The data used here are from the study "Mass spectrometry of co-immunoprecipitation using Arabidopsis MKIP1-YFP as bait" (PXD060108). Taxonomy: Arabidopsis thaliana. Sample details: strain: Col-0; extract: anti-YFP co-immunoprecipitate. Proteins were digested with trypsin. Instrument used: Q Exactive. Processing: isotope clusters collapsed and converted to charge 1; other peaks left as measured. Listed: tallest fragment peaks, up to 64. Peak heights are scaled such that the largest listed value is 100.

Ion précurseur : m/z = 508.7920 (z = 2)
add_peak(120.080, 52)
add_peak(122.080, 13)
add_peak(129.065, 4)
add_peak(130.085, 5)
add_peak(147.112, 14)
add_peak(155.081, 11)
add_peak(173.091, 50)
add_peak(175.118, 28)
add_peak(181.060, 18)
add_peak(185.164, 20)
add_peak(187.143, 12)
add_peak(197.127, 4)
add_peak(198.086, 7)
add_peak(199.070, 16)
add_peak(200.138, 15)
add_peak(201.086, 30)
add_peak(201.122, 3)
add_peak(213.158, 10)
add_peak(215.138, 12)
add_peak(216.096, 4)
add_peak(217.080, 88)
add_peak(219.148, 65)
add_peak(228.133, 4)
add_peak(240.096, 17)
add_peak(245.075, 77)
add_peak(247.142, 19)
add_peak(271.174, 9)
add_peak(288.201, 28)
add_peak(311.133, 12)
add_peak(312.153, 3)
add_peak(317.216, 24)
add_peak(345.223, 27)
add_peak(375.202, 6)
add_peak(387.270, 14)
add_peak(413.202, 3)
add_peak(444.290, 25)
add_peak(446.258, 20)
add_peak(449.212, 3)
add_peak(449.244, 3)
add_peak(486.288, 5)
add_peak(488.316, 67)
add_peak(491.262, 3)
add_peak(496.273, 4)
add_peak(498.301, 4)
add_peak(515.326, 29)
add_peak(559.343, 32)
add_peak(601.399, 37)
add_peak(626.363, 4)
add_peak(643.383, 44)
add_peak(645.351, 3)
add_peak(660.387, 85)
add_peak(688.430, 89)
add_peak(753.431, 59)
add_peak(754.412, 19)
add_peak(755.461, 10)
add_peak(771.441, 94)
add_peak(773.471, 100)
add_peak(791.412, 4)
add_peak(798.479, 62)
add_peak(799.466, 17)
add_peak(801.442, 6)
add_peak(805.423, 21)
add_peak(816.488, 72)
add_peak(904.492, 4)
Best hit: AEQSLTVLR
Probability: 99%
Modified residues: none
Theoretical neutral mass: 1015.5662 Da
Precursor mass error: +3.2 ppm
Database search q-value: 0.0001
Marked peaks: 688.430 = y6 | 816.488 = y7 | 488.316 = y4 | 798.479 = y7-H2O | 173.091 = a2 | 601.399 = y5 | 201.086 = b2 | 288.201 = y2 | 175.118 = y1 | 799.466 = y7-NH3 | 387.270 = y3 | 311.133 = b3-H2O | 271.174 = y2-NH3